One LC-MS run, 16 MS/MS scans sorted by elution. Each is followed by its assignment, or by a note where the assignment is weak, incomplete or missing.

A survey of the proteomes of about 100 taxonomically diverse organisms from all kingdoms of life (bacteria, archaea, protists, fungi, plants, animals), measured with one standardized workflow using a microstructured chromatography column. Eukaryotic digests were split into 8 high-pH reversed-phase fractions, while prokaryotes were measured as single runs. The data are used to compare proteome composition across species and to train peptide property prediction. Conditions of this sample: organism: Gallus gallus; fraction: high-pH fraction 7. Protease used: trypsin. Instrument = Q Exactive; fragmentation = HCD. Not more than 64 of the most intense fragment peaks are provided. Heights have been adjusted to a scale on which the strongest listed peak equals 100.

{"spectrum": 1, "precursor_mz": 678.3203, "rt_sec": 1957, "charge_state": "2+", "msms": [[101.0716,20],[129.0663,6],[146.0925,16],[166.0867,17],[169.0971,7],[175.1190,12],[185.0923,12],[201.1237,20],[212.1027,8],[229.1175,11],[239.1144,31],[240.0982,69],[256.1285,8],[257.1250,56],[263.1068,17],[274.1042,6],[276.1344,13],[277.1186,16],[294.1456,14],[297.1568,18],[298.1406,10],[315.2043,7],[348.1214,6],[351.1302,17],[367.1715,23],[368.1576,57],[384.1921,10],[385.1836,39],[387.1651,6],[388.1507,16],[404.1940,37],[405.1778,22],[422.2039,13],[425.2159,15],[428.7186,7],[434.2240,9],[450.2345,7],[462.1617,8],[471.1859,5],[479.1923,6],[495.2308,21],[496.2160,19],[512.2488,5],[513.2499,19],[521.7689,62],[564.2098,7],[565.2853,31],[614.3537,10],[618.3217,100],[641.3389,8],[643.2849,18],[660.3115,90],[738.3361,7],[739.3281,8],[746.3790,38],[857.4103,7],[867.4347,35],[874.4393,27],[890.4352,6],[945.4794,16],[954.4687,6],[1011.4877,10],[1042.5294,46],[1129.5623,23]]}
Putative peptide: SGEAGSPEGGPPSAR, 75%
What each peak is:
ion	m/z
y1	175.1190
y7	641.3389
y9	867.4347
y9^2	434.2240
y10	954.4687
y11	1011.4877
b3	274.1042
y9-H2O^2	425.2159
b6-H2O	471.1859

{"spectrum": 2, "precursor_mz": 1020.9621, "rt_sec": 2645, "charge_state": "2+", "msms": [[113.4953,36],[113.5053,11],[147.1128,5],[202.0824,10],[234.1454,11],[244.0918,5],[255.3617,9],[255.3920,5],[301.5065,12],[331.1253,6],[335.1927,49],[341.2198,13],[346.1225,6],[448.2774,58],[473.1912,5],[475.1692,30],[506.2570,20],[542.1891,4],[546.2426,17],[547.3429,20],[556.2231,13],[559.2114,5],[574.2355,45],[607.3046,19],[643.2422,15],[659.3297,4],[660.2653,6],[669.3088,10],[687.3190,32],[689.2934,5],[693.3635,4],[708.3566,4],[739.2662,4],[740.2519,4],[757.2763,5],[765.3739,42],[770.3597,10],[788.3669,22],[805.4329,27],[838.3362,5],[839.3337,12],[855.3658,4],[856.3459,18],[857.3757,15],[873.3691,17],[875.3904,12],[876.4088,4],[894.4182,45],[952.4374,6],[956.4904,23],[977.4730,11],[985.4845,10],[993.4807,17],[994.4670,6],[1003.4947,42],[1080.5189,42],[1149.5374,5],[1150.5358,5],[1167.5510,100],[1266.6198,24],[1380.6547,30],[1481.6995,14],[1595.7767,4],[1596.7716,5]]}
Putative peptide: SNENNTNVSSVEGTTGNTSK with an M+1 precursor, 99%
Explained intensity: 48% | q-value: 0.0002
What each peak is:
ion	m/z
y1	147.1128
y2	234.1454
y3	335.1927
y5	506.2570
y6	607.3046
y7	708.3566
y8	765.3739
y9	894.4182
y10	993.4807
y11	1080.5189
y12	1167.5510
y13	1266.6198
y14	1380.6547
y15	1481.6995
b2	202.0824
b3	331.1253
b5	559.2114
b6	660.2653
b8	873.3691
y9-H2O	876.4088
y12-H2O	1149.5374
b5-NH3	542.1891
b7-NH3	757.2763
b8-H2O	855.3658
b8-NH3	856.3459
int. NE	244.0918
y12-H2O isotope	1150.5358

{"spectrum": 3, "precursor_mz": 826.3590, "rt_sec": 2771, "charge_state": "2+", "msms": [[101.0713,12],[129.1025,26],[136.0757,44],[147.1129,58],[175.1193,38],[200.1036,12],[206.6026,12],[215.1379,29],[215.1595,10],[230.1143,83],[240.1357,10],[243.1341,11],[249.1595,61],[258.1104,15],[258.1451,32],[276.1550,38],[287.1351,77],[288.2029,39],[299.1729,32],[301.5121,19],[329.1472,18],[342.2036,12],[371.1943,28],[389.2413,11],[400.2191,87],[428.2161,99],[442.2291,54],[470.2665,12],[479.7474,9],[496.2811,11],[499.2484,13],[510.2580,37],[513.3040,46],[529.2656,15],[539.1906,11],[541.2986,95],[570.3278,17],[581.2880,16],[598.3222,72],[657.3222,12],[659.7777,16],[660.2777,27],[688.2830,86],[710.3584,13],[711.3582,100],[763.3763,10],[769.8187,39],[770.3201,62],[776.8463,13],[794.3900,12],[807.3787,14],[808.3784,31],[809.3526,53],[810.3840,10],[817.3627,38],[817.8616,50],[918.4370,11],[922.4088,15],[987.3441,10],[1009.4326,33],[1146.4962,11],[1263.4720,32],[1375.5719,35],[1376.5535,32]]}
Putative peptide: LYGN[+0.9840]GHSDSSEDIEK, 98%
Explained intensity: 36% | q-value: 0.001
What each peak is:
ion	m/z
y1	147.1129
y2	276.1550
y3	389.2413
y7	807.3787
y8	922.4088
y9	1009.4326
y10	1146.4962
y12^2	659.7777
y13	1375.5719
y13^2	688.2830
y14^2	769.8187
b12	1263.4720
b13	1376.5535
y1-H2O	129.1025
y2-H2O	258.1451
a2	249.1595
parent-H2O^2	817.3627
immonium Y	136.0757
y12^2 isotope	660.2777
y14^2 isotope	770.3201
parent-H2O^2 isotope	817.8616

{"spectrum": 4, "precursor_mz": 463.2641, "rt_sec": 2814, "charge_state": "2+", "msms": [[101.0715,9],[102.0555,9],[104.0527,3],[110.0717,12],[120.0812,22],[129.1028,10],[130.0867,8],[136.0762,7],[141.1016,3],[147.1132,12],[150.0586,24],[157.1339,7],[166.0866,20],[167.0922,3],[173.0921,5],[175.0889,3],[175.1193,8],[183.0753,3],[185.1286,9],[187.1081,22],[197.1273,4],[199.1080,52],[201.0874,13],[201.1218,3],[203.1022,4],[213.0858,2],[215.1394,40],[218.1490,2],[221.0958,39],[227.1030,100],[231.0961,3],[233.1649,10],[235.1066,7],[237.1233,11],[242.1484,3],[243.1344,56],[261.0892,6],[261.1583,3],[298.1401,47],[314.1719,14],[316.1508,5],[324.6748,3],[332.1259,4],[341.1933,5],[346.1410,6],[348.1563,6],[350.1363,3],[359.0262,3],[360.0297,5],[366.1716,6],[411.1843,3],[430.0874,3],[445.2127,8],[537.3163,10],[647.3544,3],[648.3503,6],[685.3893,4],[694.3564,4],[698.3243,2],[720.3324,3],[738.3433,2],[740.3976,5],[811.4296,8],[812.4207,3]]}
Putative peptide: unassigned

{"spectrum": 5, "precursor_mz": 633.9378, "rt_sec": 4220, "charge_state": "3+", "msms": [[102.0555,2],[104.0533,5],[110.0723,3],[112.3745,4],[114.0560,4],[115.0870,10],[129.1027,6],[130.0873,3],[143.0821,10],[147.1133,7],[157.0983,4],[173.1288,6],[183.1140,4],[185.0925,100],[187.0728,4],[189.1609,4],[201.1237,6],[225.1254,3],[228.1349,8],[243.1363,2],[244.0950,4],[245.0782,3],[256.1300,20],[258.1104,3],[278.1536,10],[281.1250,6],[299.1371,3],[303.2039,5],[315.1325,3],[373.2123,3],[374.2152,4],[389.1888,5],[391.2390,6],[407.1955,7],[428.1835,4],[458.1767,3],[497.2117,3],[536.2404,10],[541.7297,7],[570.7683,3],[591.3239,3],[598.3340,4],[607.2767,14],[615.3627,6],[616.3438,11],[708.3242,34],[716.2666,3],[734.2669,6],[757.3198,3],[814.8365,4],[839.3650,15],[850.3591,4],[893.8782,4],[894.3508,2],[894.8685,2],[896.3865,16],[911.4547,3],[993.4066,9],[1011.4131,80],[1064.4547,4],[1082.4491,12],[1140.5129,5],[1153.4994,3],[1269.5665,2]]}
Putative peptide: LSADDEEGGDIERPEHM, 90%
Explained intensity: 10% | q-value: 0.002 | Cleavage: one end was not made by the enzyme
What each peak is:
ion	m/z
y7	911.4547
y10	1140.5129
y10^2	570.7683
y11	1269.5665
y13^2	757.3198
y14^2	814.8365
y15^2	850.3591
y16^2	893.8782
b2	201.1237
b2-H2O	183.1140
a2	173.1288
immonium E	102.0555
immonium M	104.0533
immonium H	110.0723

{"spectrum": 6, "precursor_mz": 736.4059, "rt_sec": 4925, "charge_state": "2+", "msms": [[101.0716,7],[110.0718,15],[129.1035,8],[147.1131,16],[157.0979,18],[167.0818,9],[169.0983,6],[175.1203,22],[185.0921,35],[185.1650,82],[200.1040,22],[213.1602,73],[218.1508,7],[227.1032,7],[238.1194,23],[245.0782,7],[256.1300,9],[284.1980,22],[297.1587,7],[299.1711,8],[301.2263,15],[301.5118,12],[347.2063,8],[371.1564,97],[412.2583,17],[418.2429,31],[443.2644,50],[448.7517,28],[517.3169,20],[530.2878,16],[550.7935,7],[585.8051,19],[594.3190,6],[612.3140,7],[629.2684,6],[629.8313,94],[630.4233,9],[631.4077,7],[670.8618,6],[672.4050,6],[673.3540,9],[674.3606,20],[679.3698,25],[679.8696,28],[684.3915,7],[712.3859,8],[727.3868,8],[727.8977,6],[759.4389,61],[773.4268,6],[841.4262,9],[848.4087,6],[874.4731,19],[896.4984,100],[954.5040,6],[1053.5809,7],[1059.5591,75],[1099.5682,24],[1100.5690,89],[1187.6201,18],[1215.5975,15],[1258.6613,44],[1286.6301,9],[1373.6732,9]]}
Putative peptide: IVAQYHELVATAR with an M+1 precursor, 99%
Explained intensity: 60% | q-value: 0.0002
What each peak is:
ion	m/z
y1	175.1203
y3	347.2063
y4	418.2429
y5	517.3169
y7	759.4389
y8	896.4984
y8^2	448.7517
y9	1059.5591
y9^2	530.2878
y10	1187.6201
y10^2	594.3190
y11	1258.6613
y11^2	629.8313
y12^2	679.3698
b2	213.1602
b3	284.1980
b4	412.2583
b6	712.3859
b7	841.4262
b8	954.5040
b9	1053.5809
y10-NH3^2	585.8051
y12-NH3^2	670.8618
a2	185.1650
a6	684.3915
int. AQ	200.1040
int. VAQ	299.1711
immonium Q	101.0716
immonium H	110.0718
y12^2 isotope	679.8696

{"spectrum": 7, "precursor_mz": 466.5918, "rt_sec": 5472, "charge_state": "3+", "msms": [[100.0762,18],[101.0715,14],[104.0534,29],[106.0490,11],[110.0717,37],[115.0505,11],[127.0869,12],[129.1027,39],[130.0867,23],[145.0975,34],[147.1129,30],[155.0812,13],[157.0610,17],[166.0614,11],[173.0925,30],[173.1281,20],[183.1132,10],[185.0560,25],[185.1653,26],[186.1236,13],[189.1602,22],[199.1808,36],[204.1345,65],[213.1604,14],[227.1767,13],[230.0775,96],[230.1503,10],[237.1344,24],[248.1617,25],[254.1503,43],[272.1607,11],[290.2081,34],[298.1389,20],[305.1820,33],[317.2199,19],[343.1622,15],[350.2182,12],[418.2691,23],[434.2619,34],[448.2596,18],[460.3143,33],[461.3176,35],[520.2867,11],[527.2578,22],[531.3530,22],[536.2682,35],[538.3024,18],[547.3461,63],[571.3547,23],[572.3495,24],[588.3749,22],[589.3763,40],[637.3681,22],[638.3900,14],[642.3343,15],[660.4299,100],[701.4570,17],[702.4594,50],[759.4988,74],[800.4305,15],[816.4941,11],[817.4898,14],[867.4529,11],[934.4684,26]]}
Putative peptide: ILVHTDAAQMIGK with an M+1 precursor, 99%
Explained intensity: 25% | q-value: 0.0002
What each peak is:
ion	m/z
y1	147.1129
y2	204.1345
y3	317.2199
y4	448.2596
y9	934.4684
y10^2	536.2682
b2	227.1767
y1-H2O	129.1027
y1-NH3	130.0867
y2-H2O	186.1236
y10-H2O^2	527.2578
a2	199.1808
int. LVH	350.2182
immonium Q	101.0715
immonium M	104.0534
immonium H	110.0717

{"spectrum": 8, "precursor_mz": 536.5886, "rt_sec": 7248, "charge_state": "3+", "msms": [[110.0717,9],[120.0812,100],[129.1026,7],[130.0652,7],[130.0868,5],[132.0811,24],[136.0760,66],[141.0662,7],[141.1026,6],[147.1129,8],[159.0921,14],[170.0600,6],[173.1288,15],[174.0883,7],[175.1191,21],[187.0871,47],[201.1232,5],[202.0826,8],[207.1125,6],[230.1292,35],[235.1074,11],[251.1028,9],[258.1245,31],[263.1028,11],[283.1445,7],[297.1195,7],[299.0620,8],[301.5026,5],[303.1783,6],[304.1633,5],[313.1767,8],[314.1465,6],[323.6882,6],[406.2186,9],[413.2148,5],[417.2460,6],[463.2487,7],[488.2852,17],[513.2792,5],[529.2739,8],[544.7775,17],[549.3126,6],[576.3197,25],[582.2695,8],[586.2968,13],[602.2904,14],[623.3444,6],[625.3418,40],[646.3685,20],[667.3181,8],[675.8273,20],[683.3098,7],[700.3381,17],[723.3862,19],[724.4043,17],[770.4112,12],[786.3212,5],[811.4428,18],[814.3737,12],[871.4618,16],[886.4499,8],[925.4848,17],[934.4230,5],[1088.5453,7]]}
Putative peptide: AWFDYNSVHAIER, 90%
Explained intensity: 57% | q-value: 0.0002 | Cleavage: one end was not made by the enzyme
What each peak is:
ion	m/z
y1	175.1191
y2	304.1633
y3	417.2460
y4	488.2852
y5	625.3418
y5^2	313.1767
y6	724.4043
y7	811.4428
y7^2	406.2186
y8	925.4848
y8^2	463.2487
y9	1088.5453
y9^2	544.7775
y10^2	602.2904
y11^2	675.8273
b2	258.1245
y11-NH3^2	667.3181
a2	230.1292
int. NS-CO	174.0883
int. NS	202.0826
int. FD-CO	235.1074
int. FD	263.1028
immonium H	110.0717
immonium F	120.0812
immonium Y	136.0760
immonium W	159.0921

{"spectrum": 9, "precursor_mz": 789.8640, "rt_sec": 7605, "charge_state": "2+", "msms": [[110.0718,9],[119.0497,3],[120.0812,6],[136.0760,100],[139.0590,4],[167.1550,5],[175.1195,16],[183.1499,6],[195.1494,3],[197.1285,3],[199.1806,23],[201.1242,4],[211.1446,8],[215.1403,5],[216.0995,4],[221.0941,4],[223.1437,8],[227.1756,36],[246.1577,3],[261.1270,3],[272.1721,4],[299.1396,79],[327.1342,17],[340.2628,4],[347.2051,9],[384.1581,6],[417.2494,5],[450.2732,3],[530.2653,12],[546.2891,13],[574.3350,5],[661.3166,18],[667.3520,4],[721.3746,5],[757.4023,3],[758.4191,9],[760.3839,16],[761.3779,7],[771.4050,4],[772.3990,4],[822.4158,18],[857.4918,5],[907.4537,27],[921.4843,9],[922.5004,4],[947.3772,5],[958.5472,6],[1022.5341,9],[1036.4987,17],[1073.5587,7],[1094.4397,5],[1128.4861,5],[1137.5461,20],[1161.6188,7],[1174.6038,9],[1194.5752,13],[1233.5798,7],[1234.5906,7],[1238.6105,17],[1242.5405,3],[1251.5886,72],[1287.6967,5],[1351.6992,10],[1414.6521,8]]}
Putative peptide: YYGGTEFVDELER with an M+1 precursor, 99%
Explained intensity: 59% | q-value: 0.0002
What each peak is:
ion	m/z
y1	175.1195
y3	417.2494
y4	546.2891
y5	661.3166
y6	760.3839
y7	907.4537
y8	1036.4987
y9	1137.5461
y10	1194.5752
y11	1251.5886
y12	1414.6521
b2	327.1342
b3	384.1581
y11-H2O	1233.5798
a2	299.1396
int. GGT	216.0995
int. YG	221.0941
immonium F	120.0812
immonium Y	136.0760
y11-H2O isotope	1234.5906

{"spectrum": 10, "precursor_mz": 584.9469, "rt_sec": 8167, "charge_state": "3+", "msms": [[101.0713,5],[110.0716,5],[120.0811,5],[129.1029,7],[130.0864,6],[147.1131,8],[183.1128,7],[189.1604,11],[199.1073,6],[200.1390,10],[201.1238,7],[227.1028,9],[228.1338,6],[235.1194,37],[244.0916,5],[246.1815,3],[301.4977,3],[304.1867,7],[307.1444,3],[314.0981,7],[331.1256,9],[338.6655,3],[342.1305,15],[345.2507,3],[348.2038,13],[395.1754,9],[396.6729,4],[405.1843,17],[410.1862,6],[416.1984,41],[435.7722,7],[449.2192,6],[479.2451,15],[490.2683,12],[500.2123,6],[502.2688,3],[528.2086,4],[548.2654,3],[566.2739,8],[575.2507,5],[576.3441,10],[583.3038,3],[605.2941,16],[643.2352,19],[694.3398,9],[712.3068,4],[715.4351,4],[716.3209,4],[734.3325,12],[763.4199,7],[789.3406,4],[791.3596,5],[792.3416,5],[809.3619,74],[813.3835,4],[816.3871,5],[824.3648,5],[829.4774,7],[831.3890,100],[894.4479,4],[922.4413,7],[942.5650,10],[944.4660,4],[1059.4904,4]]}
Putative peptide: PGSFIAGADIDM[+15.9949]IAAC[+57.0215]K, 75%
What each peak is:
ion	m/z
y1	147.1131
y2	307.1444
y4	449.2192
y7	824.3648
b5	502.2688
b9	816.3871
y1-H2O	129.1029
y1-NH3	130.0864
immonium F	120.0811

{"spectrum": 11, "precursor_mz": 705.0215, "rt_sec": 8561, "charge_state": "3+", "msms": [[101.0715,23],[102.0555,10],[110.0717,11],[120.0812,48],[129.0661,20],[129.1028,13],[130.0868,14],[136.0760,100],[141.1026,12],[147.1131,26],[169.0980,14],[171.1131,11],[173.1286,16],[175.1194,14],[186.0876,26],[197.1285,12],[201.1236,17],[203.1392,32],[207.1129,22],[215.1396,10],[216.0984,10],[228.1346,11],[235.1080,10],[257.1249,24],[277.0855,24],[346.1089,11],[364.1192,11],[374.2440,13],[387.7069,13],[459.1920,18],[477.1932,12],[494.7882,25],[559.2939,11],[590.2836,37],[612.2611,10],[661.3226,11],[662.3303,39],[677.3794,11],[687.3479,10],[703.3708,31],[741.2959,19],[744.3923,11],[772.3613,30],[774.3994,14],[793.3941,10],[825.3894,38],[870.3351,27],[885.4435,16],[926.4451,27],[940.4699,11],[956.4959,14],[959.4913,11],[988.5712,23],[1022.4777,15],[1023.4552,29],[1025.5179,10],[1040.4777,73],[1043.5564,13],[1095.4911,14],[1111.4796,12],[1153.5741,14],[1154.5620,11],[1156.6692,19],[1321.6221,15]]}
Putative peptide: M[+15.9949]ESLLIAGQINTYC[+57.0215]QNIK with an M+1 precursor, 99%
Explained intensity: 59% | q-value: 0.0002
What each peak is:
ion	m/z
y1	147.1131
y3	374.2440
y5	662.3303
y6	825.3894
y7	926.4451
y8	1040.4777
y9	1153.5741
b2	277.0855
b3	364.1192
b4	477.1932
b5	590.2836
b6	703.3708
b7	774.3994
b9	959.4913
y1-H2O	129.1028
y1-NH3	130.0868
y8-H2O	1022.4777
y8-NH3	1023.4552
y11-NH3	1321.6221
y11-NH3^2	661.3226
b3-H2O	346.1089
b4-H2O	459.1920
int. AG	129.0661
int. SL-CO	173.1286
int. GQ	186.0876
int. SL	201.1236
int. NT	216.0984
int. IN	228.1346
int. AGQ	257.1249
immonium Q	101.0715
immonium E	102.0555
immonium Y	136.0760

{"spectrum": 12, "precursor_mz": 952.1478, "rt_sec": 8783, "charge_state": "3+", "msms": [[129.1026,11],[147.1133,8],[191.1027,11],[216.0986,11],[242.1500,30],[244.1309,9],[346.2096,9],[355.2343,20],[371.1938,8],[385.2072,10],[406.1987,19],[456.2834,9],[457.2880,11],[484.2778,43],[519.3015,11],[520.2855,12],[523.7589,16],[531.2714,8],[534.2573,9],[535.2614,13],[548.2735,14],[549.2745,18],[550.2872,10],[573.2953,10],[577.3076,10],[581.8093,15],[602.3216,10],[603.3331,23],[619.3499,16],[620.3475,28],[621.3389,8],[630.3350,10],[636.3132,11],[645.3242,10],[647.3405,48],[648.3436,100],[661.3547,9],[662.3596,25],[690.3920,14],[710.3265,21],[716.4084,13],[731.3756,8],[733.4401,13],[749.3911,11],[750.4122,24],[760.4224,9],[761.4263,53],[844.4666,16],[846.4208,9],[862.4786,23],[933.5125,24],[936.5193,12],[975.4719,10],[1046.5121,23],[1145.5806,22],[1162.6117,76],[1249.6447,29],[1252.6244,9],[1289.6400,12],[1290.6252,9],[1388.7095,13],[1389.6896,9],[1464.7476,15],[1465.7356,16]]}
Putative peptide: VEALHC[+57.0215]PPAAVSGVSQSPESVFSGLQAK with an M+2 precursor, 90%
Explained intensity: 34% | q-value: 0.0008
What each peak is:
ion	m/z
y1	147.1133
y3	346.2096
y7	750.4122
y9	936.5193
y11	1162.6117
y11^2	581.8093
y12	1249.6447
y14	1464.7476
b6	710.3265
b9	975.4719
b10	1046.5121
b10^2	523.7589
b11	1145.5806
b11^2	573.2953
b13	1289.6400
b13^2	645.3242
b14	1388.7095
y1-H2O	129.1026
b13-H2O^2	636.3132
int. AAV	242.1500
int. VSG	244.1309

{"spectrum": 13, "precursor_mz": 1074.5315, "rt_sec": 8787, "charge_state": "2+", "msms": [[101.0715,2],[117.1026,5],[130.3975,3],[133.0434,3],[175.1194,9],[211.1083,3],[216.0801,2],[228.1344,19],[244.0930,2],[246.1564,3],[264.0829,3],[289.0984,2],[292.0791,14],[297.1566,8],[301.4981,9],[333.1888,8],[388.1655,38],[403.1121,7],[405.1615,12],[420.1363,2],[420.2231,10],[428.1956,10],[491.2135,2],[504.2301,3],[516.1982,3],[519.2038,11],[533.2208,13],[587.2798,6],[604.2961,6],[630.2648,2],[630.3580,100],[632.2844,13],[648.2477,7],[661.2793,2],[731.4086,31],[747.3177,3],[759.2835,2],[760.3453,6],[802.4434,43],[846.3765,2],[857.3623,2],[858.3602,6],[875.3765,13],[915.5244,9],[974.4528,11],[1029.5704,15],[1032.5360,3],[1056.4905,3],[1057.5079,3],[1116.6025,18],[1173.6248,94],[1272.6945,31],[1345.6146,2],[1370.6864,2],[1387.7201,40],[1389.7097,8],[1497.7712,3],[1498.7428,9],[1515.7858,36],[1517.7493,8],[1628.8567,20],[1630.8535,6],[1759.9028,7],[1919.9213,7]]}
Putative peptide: VQC[+57.0215]MLQDVGSNIATPLSSAR with an M+1 precursor, 99%
Explained intensity: 87% | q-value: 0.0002
What each peak is:
ion	m/z
y1	175.1194
y2	246.1564
y3	333.1888
y4	420.2231
y6	630.3580
y7	731.4086
y8	802.4434
y9	915.5244
y10	1029.5704
y11	1116.6025
y12	1173.6248
y13	1272.6945
y14	1387.7201
y15	1515.7858
y16	1628.8567
y17	1759.9028
y18	1919.9213
b2	228.1344
b3	388.1655
b4	519.2038
b5	632.2844
b6	760.3453
b7	875.3765
b8	974.4528
b12	1345.6146
y14-NH3	1370.6864
y15-H2O	1497.7712
y15-NH3	1498.7428
b2-NH3	211.1083
b7-H2O	857.3623
a4	491.2135
a5	604.2961
int. QD	244.0930
int. C[+57.0215]M-CO	264.0829
int. QC[+57.0215]	289.0984
int. C[+57.0215]M	292.0791
int. C[+57.0215]ML	405.1615
int. QC[+57.0215]M	420.1363
int. QC[+57.0215]ML	533.2208
immonium Q	101.0715
immonium C(cam)	133.0434
b7-H2O isotope	858.3602

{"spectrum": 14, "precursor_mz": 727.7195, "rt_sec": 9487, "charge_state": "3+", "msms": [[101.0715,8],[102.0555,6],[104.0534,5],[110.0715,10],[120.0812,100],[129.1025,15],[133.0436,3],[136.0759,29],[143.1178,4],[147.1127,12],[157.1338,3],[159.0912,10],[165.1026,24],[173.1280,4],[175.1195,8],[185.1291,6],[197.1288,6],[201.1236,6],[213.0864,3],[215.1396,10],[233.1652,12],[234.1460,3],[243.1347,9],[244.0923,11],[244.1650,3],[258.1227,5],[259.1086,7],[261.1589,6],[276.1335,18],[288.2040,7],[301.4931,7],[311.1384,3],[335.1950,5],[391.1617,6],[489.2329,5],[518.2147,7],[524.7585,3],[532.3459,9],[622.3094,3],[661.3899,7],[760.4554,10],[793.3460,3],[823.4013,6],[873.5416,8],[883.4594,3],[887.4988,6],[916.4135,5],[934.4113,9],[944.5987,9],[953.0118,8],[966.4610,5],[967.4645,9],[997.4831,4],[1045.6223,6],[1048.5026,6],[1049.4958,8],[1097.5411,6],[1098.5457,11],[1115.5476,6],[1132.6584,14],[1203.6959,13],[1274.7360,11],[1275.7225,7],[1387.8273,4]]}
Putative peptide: FQDTTEALAASTALVEGKLSK with an M+1 precursor, 99%
Explained intensity: 53% | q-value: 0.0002
What each peak is:
ion	m/z
y1	147.1127
y2	234.1460
y5	532.3459
y6	661.3899
y7	760.4554
y8	873.5416
y10	1045.6223
y11	1132.6584
y12	1203.6959
y13	1274.7360
y14	1387.8273
y19^2	953.0118
b2	276.1335
b3	391.1617
b7	793.3460
b10	1048.5026
y1-H2O	129.1025
b2-H2O	258.1227
b2-NH3	259.1086
int. AL-CO	157.1338
int. LS-CO	173.1280
int. AL	185.1291
int. LS	201.1236
int. QD	244.0923
immonium Q	101.0715
immonium E	102.0555
immonium F	120.0812

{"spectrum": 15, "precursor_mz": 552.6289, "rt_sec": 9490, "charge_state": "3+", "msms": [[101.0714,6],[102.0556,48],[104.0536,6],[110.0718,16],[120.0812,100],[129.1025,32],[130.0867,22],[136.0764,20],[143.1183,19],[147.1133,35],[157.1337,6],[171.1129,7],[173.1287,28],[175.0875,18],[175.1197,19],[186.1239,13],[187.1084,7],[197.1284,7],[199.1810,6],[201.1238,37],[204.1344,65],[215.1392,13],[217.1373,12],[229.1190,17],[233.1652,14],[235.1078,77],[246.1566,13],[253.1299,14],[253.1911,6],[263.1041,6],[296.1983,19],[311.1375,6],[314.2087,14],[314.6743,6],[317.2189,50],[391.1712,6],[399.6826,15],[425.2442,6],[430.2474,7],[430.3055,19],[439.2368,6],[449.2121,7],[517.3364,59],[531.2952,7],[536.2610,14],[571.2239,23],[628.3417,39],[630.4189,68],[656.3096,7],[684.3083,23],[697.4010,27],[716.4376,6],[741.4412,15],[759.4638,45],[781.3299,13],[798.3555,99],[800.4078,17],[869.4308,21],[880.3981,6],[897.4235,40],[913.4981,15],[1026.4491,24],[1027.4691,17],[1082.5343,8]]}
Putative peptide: DFNH[+57.0215]INVELSLLGK, 70%
What each peak is:
ion	m/z
y1	147.1133
y2	204.1344
y3	317.2189
y4	430.3055
y5	517.3364
y6	630.4189
y7	759.4638
y12^2	697.4010
b2	263.1041
b4	571.2239
b5	684.3083
b6	798.3555
b6^2	399.6826
b7	897.4235
b7^2	449.2121
y1-H2O	129.1025
y1-NH3	130.0867
y2-H2O	186.1239
y2-NH3	187.1084
y7-H2O	741.4412
b6-NH3	781.3299
b6-NH3^2	391.1712
b7-NH3	880.3981
a2	235.1078
a7	869.4308
int. LG-CO	143.1183
int. LG	171.1129
int. LS-CO	173.1287
int. LS	201.1238
int. VE	229.1190
int. LSL-H2O	296.1983
int. LSL	314.2087
int. NH[+57.0215]IN	536.2610
immonium E	102.0556
immonium H	110.0718
immonium F	120.0812

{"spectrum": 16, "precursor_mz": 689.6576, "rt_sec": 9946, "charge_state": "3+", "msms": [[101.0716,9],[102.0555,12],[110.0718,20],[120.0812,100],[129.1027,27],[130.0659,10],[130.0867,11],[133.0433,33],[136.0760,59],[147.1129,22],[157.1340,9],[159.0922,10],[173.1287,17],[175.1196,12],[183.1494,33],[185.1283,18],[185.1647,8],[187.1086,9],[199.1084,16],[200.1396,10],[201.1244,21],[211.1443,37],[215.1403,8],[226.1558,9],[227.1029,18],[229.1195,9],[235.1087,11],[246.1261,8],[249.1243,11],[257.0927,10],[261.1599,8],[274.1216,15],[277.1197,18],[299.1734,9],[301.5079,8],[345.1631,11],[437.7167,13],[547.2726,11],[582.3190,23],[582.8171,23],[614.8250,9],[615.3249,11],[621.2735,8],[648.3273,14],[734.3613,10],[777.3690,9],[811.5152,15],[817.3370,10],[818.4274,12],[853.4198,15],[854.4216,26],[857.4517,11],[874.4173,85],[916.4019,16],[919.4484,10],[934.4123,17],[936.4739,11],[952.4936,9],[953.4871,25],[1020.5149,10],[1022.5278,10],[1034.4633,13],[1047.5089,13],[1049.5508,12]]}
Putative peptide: FELAC[+57.0215]LANLC[+57.0215]PETAEEAK with an M+1 precursor, 99%
Explained intensity: 41% | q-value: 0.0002
What each peak is:
ion	m/z
y1	147.1129
y5	547.2726
y6	648.3273
y7	777.3690
y8	874.4173
y8^2	437.7167
y9	1034.4633
b2	277.1197
b5	621.2735
b6	734.3613
b8	919.4484
y1-H2O	129.1027
y1-NH3	130.0867
y2-H2O	200.1396
y2-NH3	201.1244
a2	249.1243
int. LAN	299.1734
int. LAC[+57.0215]	345.1631
immonium E	102.0555
immonium F	120.0812
immonium C(cam)	133.0433